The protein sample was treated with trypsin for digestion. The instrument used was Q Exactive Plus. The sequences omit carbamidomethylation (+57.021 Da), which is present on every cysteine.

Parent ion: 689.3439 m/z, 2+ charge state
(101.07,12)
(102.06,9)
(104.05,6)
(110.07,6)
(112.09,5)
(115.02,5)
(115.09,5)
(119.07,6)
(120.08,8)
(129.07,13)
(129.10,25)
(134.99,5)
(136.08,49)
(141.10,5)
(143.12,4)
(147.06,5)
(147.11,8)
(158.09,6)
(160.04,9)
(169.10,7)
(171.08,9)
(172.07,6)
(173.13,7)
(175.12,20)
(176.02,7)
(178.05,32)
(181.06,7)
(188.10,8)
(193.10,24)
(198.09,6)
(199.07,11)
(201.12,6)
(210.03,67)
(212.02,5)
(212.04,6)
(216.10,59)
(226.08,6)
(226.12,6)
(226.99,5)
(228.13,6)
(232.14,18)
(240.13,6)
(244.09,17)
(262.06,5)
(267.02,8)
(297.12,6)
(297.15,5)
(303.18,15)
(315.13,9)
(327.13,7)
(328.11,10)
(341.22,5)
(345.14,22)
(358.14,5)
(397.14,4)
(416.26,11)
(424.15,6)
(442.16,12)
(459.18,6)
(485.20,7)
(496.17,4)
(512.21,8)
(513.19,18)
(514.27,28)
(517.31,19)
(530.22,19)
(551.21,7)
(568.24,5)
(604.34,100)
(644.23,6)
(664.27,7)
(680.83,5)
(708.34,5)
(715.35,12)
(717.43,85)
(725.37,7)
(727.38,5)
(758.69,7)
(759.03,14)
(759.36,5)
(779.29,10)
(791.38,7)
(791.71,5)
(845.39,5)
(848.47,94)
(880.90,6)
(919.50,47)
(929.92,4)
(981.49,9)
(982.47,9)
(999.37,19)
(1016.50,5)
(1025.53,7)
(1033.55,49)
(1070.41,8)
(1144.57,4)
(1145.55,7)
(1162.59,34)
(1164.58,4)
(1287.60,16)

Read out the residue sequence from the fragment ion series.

Precursor m/z 689.3439, charge 2+, neutral mass 1376.673 Da.

Here is the y series, read from the C-terminus and starting from water plus a proton (19.018):
y1 175.12: +156.10 = R
y2 232.14: +57.02 = G
y3 303.18: +71.04 = A
y4 416.26: +113.08 = L/I
y5 517.31: +101.05 = T
y6 604.34: +87.03 = S
y7 717.43: +113.09 = L/I
y8 848.47: +131.04 = M
y9 919.50: +71.03 = A
y10 1033.55: +114.05 = N
y11 1162.59: +129.04 = E
Between the last y ion and the whole peptide (MH+): 215.09 = a gap, perhaps N + T, or Q + S

Starting from a proton (1.007), the b series reads from the N-terminus:
b2 216.10: +215.09 = a gap, perhaps N + T, or Q + S
b3 345.14: +129.04 = E
b4 459.18: +114.04 = N
b5 530.22: +71.04 = A

From these steps alone: [215.09]ENAMLSTLAGR. L = Leu or Ile.

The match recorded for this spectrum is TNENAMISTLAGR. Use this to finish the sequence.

TN weighs 215.091, for the gap of 215.09.
Whole peptide: calculated 1376.672 Da, measured 1376.673.

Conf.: 99%
What each peak is: 101.07 internal AG-CO, 102.06 E immonium, 104.05 M immonium, 112.09 R-NH3 immonium, 129.07 internal AG, 158.09 y1-NH3, 173.13 internal IS-CO, 175.12 y1, 188.10 a2, 198.09 b2-H2O, 199.07 b2-NH3, 201.12 internal IS, 216.10 b2, 226.08 internal NE-H2O, 232.14 y2, 244.09 internal NE, 297.12 internal ENA-H2O, 303.18 y3, 315.13 internal ENA, 327.13 b3-H2O, 328.11 b3-NH3, 345.14 b3, 358.14 internal NEN, 416.26 y4, 442.16 b4-NH3, 459.18 b4, 512.21 b5-H2O, 513.19 b5-NH3, 517.31 y5, 530.22 b5, 604.34 y6, 644.23 b6-NH3, 680.83 parent-NH3 2+, 717.43 y7, 848.47 y8, 919.50 y9, 1033.55 y10, 1144.57 y11-H2O, 1145.55 y11-NH3, 1162.59 y11